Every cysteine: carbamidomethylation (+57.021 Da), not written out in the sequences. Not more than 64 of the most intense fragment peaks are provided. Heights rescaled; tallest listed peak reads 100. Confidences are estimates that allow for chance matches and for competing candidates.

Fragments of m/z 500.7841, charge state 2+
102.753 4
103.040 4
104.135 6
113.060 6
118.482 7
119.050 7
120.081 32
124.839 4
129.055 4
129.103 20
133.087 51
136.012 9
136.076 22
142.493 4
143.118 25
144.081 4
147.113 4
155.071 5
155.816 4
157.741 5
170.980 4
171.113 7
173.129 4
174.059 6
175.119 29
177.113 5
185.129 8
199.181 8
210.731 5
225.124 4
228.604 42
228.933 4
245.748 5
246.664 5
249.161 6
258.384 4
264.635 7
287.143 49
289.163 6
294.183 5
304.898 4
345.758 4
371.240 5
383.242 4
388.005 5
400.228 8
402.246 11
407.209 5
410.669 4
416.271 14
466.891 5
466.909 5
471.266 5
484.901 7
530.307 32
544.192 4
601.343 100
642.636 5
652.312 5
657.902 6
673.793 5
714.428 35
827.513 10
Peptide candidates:
- [Acetyl]-MLLAQINR, 99%
Mods: acetylation on the N-terminus
Calculated monoisotopic mass: 999.5535 Da
Mass error: +0.1 ppm
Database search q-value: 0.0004
Taxon: Mus musculus
Precursor neutral mass: 999.554 Da
Order not shown by the fragments: none
What each peak is:
- b1, 174.059
- y1, 175.119
- b2, 287.143
- y2, 289.163
- b3, 400.228
- y3, 402.246
- b4, 471.266
- y4, 530.307
- y5, 601.343
- y6, 714.428
- y7, 827.513

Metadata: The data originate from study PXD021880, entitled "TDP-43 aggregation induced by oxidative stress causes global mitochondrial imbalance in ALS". Species sampled: Mus musculus. Digestion: trypsin. Acquired on Q Exactive HF. Processing: isotope clusters collapsed and converted to charge 1; other peaks left as measured.